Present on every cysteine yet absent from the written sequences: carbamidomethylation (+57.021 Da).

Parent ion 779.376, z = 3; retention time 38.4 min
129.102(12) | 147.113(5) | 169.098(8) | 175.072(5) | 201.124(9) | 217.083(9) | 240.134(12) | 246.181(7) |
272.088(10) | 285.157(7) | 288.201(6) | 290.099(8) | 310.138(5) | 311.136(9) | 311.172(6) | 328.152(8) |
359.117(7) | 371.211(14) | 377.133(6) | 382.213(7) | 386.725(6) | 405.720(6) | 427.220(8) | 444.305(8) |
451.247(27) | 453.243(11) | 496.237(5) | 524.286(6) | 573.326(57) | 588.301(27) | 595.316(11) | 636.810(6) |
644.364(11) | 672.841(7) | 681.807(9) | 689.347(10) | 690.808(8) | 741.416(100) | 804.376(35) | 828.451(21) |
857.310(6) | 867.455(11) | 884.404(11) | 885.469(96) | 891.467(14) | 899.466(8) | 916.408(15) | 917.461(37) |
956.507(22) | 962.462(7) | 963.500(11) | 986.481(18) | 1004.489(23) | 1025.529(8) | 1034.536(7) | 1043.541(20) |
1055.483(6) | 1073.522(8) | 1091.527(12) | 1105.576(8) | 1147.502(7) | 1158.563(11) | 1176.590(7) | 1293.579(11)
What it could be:
1. KSESGVTDLSSSDSAGSPAPTEVK (very strong)
Modified residues: none; Elemental formula: C95H158N26O42; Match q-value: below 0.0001; Taxon: Toxoplasma gondii; Neutral mass: 2335.106 Da; Residues whose order the peaks leave open: K1-V6, P20-E22
Peak annotations: 741.416 (y7+); 885.469 (y9+); 573.326 (y5+); 917.461 (b9+); 804.376 (b8+); 588.301 (b6+); 1004.489 (b10+); 956.507 (y10+); 828.451 (y8+); 1043.541 (y11+); 986.481 (b10-H2O+); 371.211 (y7++); 1091.527 (b11+); 129.102 (y1-H2O+); 867.455 (y9-H2O+); 1293.579 (b13+); 1158.563 (y12+); 644.364 (y6+); 272.088 (SSD-H2O internal); 689.347 (b7+); 681.807 (b14-H2O++); 201.124 (VT internal); 217.083 (SE internal); 290.099 (SSD internal); 427.220 (PTEV internal); 1073.522 (b11-H2O+); 690.808 (b14++); 328.152 (b3-NH3+); 169.098 (PA internal); 1025.529 (y11-H2O+); 246.181 (y2+); 377.133 (SSSD internal); 405.720 (y8-H2O++); 147.113 (y1+); 175.072 (SS internal)

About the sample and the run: organism=Toxoplasma gondii ME49. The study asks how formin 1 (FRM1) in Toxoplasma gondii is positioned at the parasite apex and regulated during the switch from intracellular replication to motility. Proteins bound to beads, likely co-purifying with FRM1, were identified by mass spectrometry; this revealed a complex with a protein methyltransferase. Conditions of this sample: strain: ME49; extract: in-gel tryptic digest. Digest: trypsin. Measurements were performed with Orbitrap Eclipse as the instrument.